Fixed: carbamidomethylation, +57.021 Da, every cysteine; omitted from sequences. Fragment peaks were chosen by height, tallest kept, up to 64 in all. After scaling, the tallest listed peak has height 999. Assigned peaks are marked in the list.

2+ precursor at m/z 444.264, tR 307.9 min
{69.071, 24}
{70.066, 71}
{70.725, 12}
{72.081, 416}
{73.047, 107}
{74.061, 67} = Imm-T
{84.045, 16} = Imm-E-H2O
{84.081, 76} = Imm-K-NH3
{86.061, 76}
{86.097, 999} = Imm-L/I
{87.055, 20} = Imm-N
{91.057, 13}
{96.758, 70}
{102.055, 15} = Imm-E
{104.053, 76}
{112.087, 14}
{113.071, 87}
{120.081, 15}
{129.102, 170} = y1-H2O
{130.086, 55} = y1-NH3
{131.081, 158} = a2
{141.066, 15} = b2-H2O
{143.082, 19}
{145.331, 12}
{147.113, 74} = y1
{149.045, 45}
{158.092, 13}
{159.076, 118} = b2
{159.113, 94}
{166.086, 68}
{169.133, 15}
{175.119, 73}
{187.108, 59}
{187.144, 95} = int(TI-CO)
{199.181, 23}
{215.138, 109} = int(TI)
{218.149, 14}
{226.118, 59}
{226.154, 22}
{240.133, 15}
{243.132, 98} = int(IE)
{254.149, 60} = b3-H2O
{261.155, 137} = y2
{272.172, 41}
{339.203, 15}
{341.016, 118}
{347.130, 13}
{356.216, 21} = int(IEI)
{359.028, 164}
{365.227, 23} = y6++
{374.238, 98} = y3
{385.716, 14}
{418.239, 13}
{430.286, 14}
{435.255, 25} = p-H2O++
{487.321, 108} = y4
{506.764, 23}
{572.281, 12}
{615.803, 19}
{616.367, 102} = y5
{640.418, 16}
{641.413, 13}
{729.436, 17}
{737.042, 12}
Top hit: GTIEILNK
Match probability: 99%
Next best: -
Modifications: none; Calculated monoisotopic mass: 886.5124 Da; Bond coverage: 6 of 7; From protein: 60S acidic ribosomal protein P0 (TRIADDRAFT_63360, B3S429); Protein positions: 150-157; Order not fixed by the main ion series: G1-T2

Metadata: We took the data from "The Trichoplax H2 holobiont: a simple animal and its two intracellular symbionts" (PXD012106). Source species: Trichoplax sp. H2. Recorded for this sample: material: whole animals. Proteins were proteolysed with trypsin. Note that the data were acquired on Q Exactive with HCD fragmentation.